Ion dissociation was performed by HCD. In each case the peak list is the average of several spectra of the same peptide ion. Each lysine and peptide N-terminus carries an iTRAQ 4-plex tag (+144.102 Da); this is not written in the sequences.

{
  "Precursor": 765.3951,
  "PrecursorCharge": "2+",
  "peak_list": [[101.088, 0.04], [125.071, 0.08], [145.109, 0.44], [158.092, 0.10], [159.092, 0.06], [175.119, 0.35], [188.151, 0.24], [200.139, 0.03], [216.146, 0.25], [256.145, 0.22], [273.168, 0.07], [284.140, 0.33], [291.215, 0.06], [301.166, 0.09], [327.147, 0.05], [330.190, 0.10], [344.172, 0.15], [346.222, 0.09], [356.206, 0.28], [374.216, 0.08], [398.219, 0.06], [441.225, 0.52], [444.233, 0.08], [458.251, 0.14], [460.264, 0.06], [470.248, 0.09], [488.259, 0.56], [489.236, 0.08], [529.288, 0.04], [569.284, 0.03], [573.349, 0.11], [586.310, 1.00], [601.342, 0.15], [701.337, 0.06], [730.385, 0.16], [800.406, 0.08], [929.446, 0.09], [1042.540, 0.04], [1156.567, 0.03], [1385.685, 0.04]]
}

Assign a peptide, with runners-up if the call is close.
AGTNIEVDGAPWR 99%

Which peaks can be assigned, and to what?
* 145.109 = cleaved tag
* 158.092 = y1-NH3
* 159.092 = imm. W
* 175.119 = y1
* 188.151 = a1
* 216.146 = b1
* 256.145 = int PW-CO
* 273.168 = b2
* 284.140 = int PW
* 344.172 = y2-NH3
* 346.222 = a3
* 356.206 = b3-H2O
* 374.216 = b3
* 441.225 = y3-NH3
* 458.251 = y3
* 460.264 = a4
* 470.248 = b4-H2O
* 488.259 = b4
* 529.288 = y4
* 569.284 = y5-NH3
* 573.349 = a5
* 586.310 = y5
* 601.342 = b5
* 701.337 = y6
* 730.385 = b6
* 800.406 = y7
* 929.446 = y8
* 1042.540 = y9
* 1156.567 = y10

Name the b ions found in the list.
b1, b2, b3, b4, b5 and b6.

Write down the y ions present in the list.
y1, y3, y4, y5, y6, y7, y8, y9 and y10.

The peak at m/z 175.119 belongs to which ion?
The signal at m/z 175.119 corresponds to y1, namely the last residue (R), charge 1+.